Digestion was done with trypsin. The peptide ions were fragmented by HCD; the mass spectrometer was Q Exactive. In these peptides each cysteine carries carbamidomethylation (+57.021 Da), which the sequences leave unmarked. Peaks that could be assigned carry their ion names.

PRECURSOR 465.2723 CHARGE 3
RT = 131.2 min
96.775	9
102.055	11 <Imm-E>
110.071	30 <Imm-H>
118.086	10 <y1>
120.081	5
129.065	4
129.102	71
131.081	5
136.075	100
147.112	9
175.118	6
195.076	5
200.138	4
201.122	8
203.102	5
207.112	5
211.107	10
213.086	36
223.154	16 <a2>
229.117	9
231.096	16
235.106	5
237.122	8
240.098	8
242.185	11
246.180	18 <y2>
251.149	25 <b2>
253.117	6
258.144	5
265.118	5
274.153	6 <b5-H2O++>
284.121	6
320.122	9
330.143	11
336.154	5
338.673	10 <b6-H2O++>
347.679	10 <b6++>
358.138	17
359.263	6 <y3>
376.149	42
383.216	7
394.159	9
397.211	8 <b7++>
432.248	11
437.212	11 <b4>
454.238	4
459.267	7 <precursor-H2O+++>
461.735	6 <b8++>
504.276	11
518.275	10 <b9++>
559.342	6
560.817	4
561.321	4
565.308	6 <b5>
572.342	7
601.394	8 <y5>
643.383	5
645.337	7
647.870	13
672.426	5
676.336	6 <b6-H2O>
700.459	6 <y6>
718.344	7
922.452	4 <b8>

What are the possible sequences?
#1 HLADKEVEILKV, 0.99

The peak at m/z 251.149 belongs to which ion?
m/z 251.149 is identified as b2, representing the first 2 residues (HL), charge 1+.

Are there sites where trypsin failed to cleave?
n = 2; after K5 and K11.